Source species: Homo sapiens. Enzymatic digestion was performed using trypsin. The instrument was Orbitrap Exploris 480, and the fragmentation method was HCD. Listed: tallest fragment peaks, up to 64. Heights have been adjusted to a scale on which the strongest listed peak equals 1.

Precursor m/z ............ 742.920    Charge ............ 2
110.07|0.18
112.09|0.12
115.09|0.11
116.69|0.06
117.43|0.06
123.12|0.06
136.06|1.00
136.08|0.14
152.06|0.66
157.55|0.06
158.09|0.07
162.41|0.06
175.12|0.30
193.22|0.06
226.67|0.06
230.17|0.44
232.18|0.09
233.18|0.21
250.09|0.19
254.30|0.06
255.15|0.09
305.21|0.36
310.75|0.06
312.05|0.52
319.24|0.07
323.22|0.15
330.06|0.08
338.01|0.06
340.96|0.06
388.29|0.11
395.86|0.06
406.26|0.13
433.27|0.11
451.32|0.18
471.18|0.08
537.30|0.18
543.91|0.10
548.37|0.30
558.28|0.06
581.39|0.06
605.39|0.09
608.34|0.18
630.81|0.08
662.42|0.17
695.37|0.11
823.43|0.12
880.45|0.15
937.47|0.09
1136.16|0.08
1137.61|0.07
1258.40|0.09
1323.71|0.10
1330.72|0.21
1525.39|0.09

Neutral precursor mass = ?
It is 1483.825 Da, since (m/z − 1.00728) × 2 gives that value.

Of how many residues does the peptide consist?
9 residues in total.

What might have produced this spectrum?
(+304.21)-TMASQGGPK(+304.21)
ID confidence: 0.99
Alternative assignments: n/a

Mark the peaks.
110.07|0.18 [?]
112.09|0.12 [?]
115.09|0.11 [?]
116.69|0.06 [?]
117.43|0.06 [?]
123.12|0.06 [?]
136.06|1.00 [?]
136.08|0.14 [?]
152.06|0.66 [?]
157.55|0.06 [?]
158.09|0.07 [?]
162.41|0.06 [?]
175.12|0.30 [?]
193.22|0.06 [?]
226.67|0.06 [?]
230.17|0.44 [?]
232.18|0.09 [?]
233.18|0.21 [?]
250.09|0.19 [?]
254.30|0.06 [?]
255.15|0.09 [?]
305.21|0.36 [whole tag]
310.75|0.06 [?]
312.05|0.52 [?]
319.24|0.07 [?]
323.22|0.15 [?]
330.06|0.08 [?]
338.01|0.06 [?]
340.96|0.06 [?]
388.29|0.11 [?]
395.86|0.06 [?]
406.26|0.13 [b1]
433.27|0.11 [?]
451.32|0.18 [y1]
471.18|0.08 [?]
537.30|0.18 [b2]
543.91|0.10 [?]
548.37|0.30 [y2]
558.28|0.06 [?]
581.39|0.06 [?]
605.39|0.09 [y3]
608.34|0.18 [b3]
630.81|0.08 [?]
662.42|0.17 [y4]
695.37|0.11 [b4]
823.43|0.12 [b5]
880.45|0.15 [b6]
937.47|0.09 [b7]
1136.16|0.08 [?]
1137.61|0.07 [?]
1258.40|0.09 [?]
1323.71|0.10 [?]
1330.72|0.21 [?]
1525.39|0.09 [?]

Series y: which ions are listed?
y1, y2, y3 and y4.